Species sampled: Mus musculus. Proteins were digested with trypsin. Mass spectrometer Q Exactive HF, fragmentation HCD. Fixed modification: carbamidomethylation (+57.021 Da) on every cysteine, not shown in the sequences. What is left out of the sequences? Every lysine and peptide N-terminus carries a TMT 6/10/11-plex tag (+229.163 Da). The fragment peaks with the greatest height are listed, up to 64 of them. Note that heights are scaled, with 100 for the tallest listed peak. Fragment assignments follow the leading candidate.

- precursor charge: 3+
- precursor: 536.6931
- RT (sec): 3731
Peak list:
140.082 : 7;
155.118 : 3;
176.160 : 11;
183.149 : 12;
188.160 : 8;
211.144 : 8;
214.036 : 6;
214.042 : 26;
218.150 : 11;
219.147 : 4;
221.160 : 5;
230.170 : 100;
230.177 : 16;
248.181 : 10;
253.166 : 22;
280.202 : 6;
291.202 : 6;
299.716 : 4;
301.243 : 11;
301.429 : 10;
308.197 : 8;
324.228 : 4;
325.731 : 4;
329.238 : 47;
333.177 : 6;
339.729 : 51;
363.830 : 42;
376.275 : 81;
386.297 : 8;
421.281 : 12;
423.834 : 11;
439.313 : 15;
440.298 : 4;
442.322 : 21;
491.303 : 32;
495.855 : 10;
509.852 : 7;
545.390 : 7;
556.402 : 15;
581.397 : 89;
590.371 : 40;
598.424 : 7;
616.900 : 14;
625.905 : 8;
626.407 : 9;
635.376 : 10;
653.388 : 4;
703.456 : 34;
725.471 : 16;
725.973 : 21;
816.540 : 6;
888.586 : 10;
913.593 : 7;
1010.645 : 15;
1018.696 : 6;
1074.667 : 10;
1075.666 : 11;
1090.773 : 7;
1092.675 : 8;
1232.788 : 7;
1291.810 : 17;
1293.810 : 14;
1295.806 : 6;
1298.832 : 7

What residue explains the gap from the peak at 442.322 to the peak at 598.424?
They sit 156.102 apart, and that matches arginine (R) (residue mass 156.101).

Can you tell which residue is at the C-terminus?
That is lysine (K).

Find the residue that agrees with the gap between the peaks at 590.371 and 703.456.
Observed difference: 113.085. Matching residue: leucine or isoleucine (L/I). Residue mass: 113.084.

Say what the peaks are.
* 376.28 = y1 +K
* 491.30 = y2 +D
* 590.37 = y3 +V
* 703.46 = y4 +L
* 816.54 = y5 +L
* 913.59 = y6 +P
* 1010.65 = y7 +P
* 329.24 = b1 +V
* 442.32 = b2 +I
* 598.42 = b3 +R
* 299.72 = b3++
* 1018.70 = b7
* 509.85 = b7++
* 1232.79 = b9 +VD
* 616.90 = b9++
* 581.40 = b3-NH3
* 291.20 = b3-NH3++
* 339.73 = b4-NH3++
* 888.59 = b6-NH3
* 301.24 = a1
* 183.15 = PL-CO internal
* 211.14 = PL internal
* 308.20 = PPL internal
* 324.23 = PLL internal
* 421.28 = PPLL internal
* 635.38 = PPLLVD internal
* 230.17 = tag ion

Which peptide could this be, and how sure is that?
VIRPPLLVDK [firm]

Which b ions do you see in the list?
b1, b2, b3, b7 and b9.

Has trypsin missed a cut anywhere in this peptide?
No site was missed.